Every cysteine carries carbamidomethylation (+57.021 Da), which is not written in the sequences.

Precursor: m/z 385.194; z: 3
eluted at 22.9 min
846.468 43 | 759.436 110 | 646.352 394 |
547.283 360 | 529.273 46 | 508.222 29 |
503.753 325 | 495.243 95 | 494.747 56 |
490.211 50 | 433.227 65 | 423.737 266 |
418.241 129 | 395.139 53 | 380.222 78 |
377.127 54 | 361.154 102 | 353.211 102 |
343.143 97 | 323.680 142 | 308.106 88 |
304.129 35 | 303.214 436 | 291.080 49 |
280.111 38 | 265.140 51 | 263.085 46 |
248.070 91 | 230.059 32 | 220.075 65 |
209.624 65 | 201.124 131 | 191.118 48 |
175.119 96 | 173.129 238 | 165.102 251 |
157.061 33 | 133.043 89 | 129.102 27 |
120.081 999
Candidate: FCSLVEDKR
How sure: 0.99
Modified residues: only the fixed ones | Monoisotopic mass: 1152.5597 Da | Measured neutral mass: 1152.560 Da | Order not shown by the fragments: none
Peak assignments:
y1: 175.12
y2: 303.21
y3: 418.24
y3++: 209.62
y4: 547.28
y5: 646.35
y5++: 323.68
y6: 759.44
y6++: 380.22
y7: 846.47
y7++: 423.74
y8++: 503.75
b2: 308.11
b3: 395.14
b4: 508.22
y4-H2O: 529.27
y4-H2O++: 265.14
y8-H2O++: 494.75
y8-NH3++: 495.24
b3-H2O: 377.13
b4-H2O: 490.21
a2: 280.11
int. SL-CO: 173.13
int. SL: 201.12
int. CS-CO: 220.08
int. CS-H2O: 230.06
int. CS: 248.07
int. CSL-H2O: 343.14
int. CSL: 361.15
F immonium: 120.08
C(cam) immonium: 133.04

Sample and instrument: Conditions of this sample: run type: standard. MS2 fragmentation method: HCD. The sample consists of synthetic peptides.